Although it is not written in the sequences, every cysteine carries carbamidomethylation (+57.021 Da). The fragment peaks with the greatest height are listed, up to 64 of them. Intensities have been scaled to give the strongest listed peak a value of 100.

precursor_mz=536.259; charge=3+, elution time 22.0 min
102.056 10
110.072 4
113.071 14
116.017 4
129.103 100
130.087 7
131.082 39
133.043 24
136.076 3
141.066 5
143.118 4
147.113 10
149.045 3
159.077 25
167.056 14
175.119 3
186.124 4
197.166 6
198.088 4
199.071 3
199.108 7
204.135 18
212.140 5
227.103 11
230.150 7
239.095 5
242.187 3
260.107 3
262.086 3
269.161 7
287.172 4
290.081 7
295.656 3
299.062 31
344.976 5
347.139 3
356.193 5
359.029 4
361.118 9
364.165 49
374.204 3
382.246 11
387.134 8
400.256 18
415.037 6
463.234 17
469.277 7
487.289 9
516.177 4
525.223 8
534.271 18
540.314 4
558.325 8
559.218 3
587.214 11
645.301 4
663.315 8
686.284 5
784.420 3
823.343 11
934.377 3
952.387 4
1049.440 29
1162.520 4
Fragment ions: 147.113 y(1), 204.135 y(2), 364.165 y(3), 463.234 y(4), 534.271 y(5), 663.315 y(6), 823.343 y(7), 952.387 y(8), 1049.440 y(9), 525.223 y(9)++, 1162.520 y(10), 159.077 b(2), 558.325 b(6), 784.420 b(8), 129.103 y(1)-H2O, 130.087 y(1)-NH3, 186.124 y(2)-H2O, 347.139 y(3)-NH3, 645.301 y(6)-H2O, 934.377 y(8)-H2O, 141.066 b(2)-H2O, 198.088 b(3)-H2O, 540.314 b(6)-H2O, 131.082 a(2), 199.108 internal PE-CO, 212.140 internal TK-H2O, 227.103 internal PE, 230.150 internal TK, 242.187 internal KL, 260.107 internal VC, 262.086 internal EC-CO, 269.161 internal GTK-H2O, 287.172 internal GTK, 290.081 internal EC, 361.118 internal CEA, 374.204 internal SGTK, 387.134 internal PEC, 400.256 internal GTKL, 516.177 internal PECE, 587.214 internal PECEA, 686.284 internal PECEAV, 102.056 imm E, 133.043 imm C(cam)
Plausible peptides: {"ASGTKLPECEAVCGK": "high"}
Modified residues: only the fixed ones
Calculated monoisotopic mass: 1605.7491 Da
Explained intensity: 78%
Bonds covered: 11 of 14
Organism: Equus caballus
Precursor neutral mass: 1605.755 Da

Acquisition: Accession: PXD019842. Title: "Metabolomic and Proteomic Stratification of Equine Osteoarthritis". Organism of origin: Equus caballus. The sample: material: synovial fluid; extract: native (no depletion). Digested with trypsin. Spectrometer: Q Exactive.